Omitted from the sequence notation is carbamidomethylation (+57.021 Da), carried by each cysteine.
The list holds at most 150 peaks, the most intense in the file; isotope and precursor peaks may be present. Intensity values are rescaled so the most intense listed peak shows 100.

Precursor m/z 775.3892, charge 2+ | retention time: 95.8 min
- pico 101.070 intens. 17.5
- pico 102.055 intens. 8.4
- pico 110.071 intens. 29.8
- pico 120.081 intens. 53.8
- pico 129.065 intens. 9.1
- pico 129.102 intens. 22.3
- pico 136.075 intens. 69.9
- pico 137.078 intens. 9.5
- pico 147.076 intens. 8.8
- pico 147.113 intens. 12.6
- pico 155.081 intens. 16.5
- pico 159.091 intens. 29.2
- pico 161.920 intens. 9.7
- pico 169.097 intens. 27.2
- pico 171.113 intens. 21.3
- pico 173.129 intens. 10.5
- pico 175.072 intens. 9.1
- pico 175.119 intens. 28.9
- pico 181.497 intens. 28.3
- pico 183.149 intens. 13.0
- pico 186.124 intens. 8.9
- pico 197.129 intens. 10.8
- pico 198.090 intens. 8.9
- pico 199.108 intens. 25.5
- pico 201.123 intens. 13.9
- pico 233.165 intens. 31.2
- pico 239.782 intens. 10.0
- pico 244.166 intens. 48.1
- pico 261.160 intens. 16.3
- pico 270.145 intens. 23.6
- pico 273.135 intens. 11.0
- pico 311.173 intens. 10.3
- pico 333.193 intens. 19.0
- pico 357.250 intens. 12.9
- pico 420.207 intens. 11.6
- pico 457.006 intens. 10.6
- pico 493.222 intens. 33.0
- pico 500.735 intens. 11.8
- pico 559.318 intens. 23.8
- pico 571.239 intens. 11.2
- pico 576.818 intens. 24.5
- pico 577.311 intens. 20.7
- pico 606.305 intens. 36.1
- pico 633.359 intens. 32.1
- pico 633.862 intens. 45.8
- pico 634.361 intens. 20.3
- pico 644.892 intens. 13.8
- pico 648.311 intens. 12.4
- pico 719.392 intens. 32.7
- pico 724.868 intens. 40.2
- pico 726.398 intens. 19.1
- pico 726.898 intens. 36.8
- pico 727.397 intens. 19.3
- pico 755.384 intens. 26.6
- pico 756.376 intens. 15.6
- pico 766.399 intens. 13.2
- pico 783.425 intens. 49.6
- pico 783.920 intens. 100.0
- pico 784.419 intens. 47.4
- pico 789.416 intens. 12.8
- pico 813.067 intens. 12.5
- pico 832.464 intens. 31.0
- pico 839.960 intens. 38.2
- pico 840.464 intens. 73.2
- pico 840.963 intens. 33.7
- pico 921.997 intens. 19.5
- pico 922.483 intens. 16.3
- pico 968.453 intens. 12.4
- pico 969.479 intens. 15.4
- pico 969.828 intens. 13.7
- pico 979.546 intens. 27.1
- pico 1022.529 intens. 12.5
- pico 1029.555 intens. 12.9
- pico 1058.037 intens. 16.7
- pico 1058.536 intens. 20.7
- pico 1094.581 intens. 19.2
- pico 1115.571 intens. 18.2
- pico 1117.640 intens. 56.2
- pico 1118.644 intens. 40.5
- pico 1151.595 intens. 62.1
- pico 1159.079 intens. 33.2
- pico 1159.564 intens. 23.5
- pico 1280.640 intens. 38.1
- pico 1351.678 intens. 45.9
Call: TPAEGDFIILCWK
Probability correct: 99%
Close rivals: -
Modifications: only the fixed ones; Molecular formula: C72H108N16O20S; Theoretical neutral mass: 1548.7647 Da; Precursor error: -0.5 ppm; Share of listed intensity explained: 28%; Neutral mass: 1548.764 Da
Assigned peaks: 1151.595 y9; 120.081 Imm-F; 1351.678 y11; 724.868 y12(2+); 1280.640 y10; 606.305 y4; 493.222 y3; 719.392 y5; 832.464 y6; 159.091 Imm-W; 979.546 y7; 199.108 b2; 270.145 b3; 129.102 y1-H2O; 171.113 a2; 1094.581 y8; 333.193 y2; 147.113 y1; 571.239 b6; 102.055 Imm-E

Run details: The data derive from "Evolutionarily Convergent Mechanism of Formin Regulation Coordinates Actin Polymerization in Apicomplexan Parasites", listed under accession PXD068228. The analysed material came from Toxoplasma gondii ME49. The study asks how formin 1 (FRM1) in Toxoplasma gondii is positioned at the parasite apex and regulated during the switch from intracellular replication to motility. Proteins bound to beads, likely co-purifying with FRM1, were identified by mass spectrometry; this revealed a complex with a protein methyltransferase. The digesting enzyme was trypsin. The mass spectrometer was Orbitrap Eclipse.